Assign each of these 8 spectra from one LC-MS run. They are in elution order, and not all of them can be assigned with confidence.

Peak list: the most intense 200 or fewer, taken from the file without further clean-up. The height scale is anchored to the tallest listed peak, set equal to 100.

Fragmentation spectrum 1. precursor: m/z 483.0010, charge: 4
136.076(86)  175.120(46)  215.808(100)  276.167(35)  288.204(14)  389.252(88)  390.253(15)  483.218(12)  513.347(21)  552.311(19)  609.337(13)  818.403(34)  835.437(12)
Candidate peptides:
#1 KGMTDTALKTADSGYLTR [fairly confident]
Explained intensity: 68% | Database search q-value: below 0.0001 | Taxon: Streptococcus mutans
Annotation: 136.076 Y immonium, 175.120 y1, 276.167 y2, 389.252 y3, 390.253 y3 isotope, 552.311 y4, 609.337 y5, 818.403 b8

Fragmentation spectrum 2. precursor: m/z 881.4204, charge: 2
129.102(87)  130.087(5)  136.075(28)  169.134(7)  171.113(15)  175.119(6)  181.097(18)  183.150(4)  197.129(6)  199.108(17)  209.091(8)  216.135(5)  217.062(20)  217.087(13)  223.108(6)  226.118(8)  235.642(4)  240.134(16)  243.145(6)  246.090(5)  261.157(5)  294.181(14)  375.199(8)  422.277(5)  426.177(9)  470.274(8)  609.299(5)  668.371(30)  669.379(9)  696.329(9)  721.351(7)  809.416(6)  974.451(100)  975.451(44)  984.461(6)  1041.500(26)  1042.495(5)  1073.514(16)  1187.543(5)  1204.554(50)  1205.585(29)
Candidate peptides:
#1 SDLNKYTMISSFNNK [fairly confident]
Explained intensity: 37% | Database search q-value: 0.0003 | Taxon: Streptococcus mutans
Annotation: 129.102 y1-H2O, 130.087 y1-NH3, 136.075 Y immonium, 243.145 y2-H2O, 261.157 y2, 375.199 y3, 609.299 y5, 696.329 y6, 721.351 b6, 809.416 y7, 1041.500 y9, 1042.495 y9 isotope, 1187.543 y10-NH3, 1204.554 y10

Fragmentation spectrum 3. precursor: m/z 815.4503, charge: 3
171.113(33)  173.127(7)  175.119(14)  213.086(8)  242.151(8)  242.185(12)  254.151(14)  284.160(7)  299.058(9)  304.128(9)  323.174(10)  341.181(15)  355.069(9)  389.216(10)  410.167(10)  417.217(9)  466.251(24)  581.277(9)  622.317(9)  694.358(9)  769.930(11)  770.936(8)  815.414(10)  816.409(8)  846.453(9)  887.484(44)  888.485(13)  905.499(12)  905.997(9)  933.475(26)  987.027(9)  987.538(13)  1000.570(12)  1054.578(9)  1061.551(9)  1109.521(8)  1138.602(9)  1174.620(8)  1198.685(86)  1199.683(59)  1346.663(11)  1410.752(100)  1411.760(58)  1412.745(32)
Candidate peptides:
#1 VATSIYGTIKPDPTLGQTIEIAR [fairly confident]
Explained intensity: 65% | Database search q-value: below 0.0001 | Taxon: Streptococcus mutans
Annotation: 171.113 b2, 175.119 y1, 213.086 internal PD, 242.185 internal IK, 254.151 b3-H2O, 341.181 b4-H2O, 769.930 y14^2+, 887.484 y8, 888.485 y8 isotope, 905.499 y17^2+, 905.997 y17^2+ isotope, 987.027 y18^2+, 987.538 y18^2+ isotope, 1000.570 y9, 1198.685 y11, 1199.683 y11 isotope, 1410.752 y13, 1411.760 y13 isotope

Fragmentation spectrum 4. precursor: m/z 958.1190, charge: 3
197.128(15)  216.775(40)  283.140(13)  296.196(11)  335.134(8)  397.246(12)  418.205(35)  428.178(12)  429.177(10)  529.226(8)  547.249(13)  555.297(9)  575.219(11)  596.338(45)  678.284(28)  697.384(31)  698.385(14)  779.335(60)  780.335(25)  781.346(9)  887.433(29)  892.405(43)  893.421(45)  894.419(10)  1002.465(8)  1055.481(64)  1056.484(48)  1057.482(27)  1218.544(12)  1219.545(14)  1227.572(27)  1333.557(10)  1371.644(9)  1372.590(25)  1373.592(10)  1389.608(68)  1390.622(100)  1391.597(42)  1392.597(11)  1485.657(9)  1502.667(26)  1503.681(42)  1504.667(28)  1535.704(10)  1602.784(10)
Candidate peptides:
#1 DGKPVVTPSQDM[Oxidation]VLGNYYLTMEGADR [fairly confident]
Explained intensity: 72% | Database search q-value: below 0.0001 | Taxon: Streptococcus mutans
Annotation: 197.128 internal PV, 283.140 b3-H2O, 296.196 internal PVV, 335.134 internal GNY, 397.246 internal PVVT, 418.205 y4, 428.178 internal PSQD, 529.226 y5-H2O, 547.249 y5, 596.338 b6, 678.284 y6, 697.384 b7, 698.385 b7 isotope, 779.335 y7, 780.335 y7 isotope, 892.405 y8, 1055.481 y9, 1056.484 y9 isotope, 1057.482 y9 2nd isotope, 1218.544 y10, 1219.545 b22-NH3^2+, 1372.590 y12-NH3, 1373.592 y12-NH3 isotope, 1389.608 y12, 1390.622 y12 isotope, 1485.657 y13-NH3, 1502.667 y13, 1503.681 y13 isotope

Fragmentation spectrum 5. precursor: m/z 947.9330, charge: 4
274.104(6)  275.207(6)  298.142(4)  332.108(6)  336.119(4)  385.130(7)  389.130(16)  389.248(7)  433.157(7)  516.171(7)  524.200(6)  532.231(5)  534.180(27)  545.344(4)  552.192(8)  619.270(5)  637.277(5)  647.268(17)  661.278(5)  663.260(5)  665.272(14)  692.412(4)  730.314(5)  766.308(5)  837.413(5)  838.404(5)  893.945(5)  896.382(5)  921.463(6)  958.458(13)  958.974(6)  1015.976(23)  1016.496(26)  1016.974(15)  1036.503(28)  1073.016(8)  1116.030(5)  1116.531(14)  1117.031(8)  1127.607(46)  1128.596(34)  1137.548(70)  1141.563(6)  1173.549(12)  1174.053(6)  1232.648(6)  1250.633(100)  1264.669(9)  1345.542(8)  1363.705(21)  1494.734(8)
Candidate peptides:
#1 SEGDYITFTDTDVNSLDEIDM[Oxidation]FHPTYTYINKK [fairly confident]
Explained intensity: 36% | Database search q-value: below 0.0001 | Taxon: Streptococcus mutans
Annotation: 274.104 b3, 275.207 y2, 332.108 internal DTD, 336.119 internal GDY, 389.130 b4, 389.248 y3, 433.157 internal TDTD, 524.200 a5, 534.180 b5-H2O, 552.192 b5, 637.277 a6, 647.268 b6-H2O, 665.272 b6, 837.413 y13^2+, 893.945 y14^2+, 958.458 y15^2+, 1015.976 y16^2+, 1116.030 y18^2+, 1127.607 y9, 1264.669 y10, 1345.542 b12

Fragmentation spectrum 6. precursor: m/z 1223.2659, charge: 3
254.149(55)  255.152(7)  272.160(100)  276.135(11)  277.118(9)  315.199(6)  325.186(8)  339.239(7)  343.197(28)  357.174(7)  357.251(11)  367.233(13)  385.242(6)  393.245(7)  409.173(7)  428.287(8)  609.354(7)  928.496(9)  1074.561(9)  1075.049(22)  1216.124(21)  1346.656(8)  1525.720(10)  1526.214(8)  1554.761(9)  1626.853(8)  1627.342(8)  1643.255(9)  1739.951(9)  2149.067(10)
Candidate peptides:
#1 LASLAYDDQC[Carbamidomethyl]TPANPRQPYIEEMKQLLIDQF [tentative]
Annotation: 254.149 b3-H2O, 255.152 b3-H2O isotope, 272.160 b3, 276.135 y2-H2O, 277.118 y2-NH3, 343.197 internal ASLA, 357.174 internal IDQ, 357.251 a4, 367.233 b4-H2O, 385.242 b4, 409.173 y3, 1074.561 y17^2+

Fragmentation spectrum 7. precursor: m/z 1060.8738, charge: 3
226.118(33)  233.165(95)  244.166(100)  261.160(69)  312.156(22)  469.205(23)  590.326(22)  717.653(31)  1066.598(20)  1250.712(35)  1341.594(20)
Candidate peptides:
#1 FLLDTPQQDGGQWDMVVALFEKYGVVPK [tentative]
Annotation: 226.118 internal PQ, 233.165 a2, 244.166 y2, 261.160 b2, 469.205 internal PQQD, 590.326 b5, 1066.598 y9, 1250.712 y11

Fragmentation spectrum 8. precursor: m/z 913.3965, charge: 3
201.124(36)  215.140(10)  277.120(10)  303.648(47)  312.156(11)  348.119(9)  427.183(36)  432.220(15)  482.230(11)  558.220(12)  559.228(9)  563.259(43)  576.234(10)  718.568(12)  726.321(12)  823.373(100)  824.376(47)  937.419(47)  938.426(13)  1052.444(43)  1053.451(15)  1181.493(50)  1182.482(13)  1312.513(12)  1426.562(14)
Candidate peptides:
#1 EVTDMFVTLFENMEDNPYMQER [fairly confident]
Explained intensity: 86% | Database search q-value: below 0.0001 | Taxon: Streptococcus mutans
Annotation: 201.124 a2, 215.140 internal TL, 277.120 internal FE, 312.156 b3-H2O, 348.119 internal TDM, 427.183 b4-H2O, 432.220 y3, 558.220 b5-H2O, 563.259 y4, 576.234 b5, 726.321 y5, 823.373 y6, 824.376 y6 isotope, 937.419 y7, 938.426 y7 isotope, 1052.444 y8, 1053.451 y8 isotope, 1181.493 y9, 1312.513 y10, 1426.562 y11

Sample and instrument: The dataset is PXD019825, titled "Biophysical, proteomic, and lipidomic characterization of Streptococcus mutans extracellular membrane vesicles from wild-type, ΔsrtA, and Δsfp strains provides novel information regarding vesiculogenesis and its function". Organism: Streptococcus mutans serotype C. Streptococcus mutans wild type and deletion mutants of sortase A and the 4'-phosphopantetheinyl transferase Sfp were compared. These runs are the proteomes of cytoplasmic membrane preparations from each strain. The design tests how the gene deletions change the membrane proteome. Protease for the digest: trypsin. For these measurements the instrument was Q Exactive HF.